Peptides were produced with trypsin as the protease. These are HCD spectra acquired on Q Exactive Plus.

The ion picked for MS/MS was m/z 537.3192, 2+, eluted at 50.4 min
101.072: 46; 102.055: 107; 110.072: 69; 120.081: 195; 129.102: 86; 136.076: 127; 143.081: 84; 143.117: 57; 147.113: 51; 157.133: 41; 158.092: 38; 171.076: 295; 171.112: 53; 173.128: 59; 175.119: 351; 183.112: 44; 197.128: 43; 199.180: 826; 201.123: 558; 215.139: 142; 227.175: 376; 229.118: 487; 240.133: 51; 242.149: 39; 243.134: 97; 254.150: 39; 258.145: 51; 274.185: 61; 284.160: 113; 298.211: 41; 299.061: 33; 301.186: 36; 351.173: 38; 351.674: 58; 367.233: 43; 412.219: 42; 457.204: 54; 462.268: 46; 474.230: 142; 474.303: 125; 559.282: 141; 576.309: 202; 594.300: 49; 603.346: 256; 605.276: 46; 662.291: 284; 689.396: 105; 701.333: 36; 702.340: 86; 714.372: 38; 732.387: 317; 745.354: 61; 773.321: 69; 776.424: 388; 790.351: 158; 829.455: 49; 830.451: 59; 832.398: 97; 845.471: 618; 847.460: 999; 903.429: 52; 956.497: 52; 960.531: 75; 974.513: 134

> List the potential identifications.
1. LLASINSTVR: 99%

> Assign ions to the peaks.
847.46 y8, 199.18 a2, 776.42 y7, 227.18 b2, 175.12 y1, 576.31 y5, 559.28 y5-NH3, 689.40 y6, 274.19 y2, 829.46 y8-H2O, 462.27 y4, 367.23 b4-H2O, 298.21 b3, 158.09 y1-NH3
Probable second peptide in the scan: VELEETVVR (2+), giving 229.12 b2, 474.30 y4, 603.35 y5, 701.33 b6, 732.39 y6, 845.47 y7, 974.51 y8